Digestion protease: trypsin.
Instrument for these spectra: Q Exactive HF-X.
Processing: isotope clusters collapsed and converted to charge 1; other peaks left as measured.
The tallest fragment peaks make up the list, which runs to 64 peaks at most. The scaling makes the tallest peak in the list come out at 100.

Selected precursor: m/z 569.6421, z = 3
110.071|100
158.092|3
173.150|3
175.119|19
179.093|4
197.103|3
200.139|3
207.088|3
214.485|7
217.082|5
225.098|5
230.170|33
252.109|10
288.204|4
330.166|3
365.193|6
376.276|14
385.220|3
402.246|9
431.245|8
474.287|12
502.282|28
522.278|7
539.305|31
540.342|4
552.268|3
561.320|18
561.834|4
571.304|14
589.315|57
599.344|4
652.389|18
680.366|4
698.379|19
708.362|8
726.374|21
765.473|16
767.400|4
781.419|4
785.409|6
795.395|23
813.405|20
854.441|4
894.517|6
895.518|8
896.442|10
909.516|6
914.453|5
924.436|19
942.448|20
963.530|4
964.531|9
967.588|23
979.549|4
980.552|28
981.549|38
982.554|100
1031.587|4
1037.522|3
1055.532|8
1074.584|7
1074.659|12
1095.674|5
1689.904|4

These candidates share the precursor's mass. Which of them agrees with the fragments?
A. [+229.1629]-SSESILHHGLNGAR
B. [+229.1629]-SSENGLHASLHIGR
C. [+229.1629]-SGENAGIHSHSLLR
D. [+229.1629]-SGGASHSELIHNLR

Candidate D. Matching b and y ions: 2 for A, 1 for B, 2 for C and 15 for D.

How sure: firm, 99%
Interpreted peaks:
175.119 y1
288.204 y2
402.246 y3
539.305 y4
652.389 y5
765.473 y6
894.517 y7
981.549 y8
431.245 b3
502.282 b4
589.315 b5
726.374 b6
813.405 b7
942.448 b8
1055.532 b9
158.092 y1-NH3
385.220 y3-NH3
522.278 y4-NH3
963.530 y8-H2O
571.304 b5-H2O
708.362 b6-H2O
795.395 b7-H2O
924.436 b8-H2O
1037.522 b9-H2O
474.287 a4
561.320 a5
698.379 a6
785.409 a7
914.453 a8
197.103 internal-SH-CO
207.088 internal-SH-H2O
217.082 internal-SE
225.098 internal-SH
252.109 internal-HN
330.166 internal-SEL
365.193 internal-IHN
110.071 imm H
230.170 cleaved tag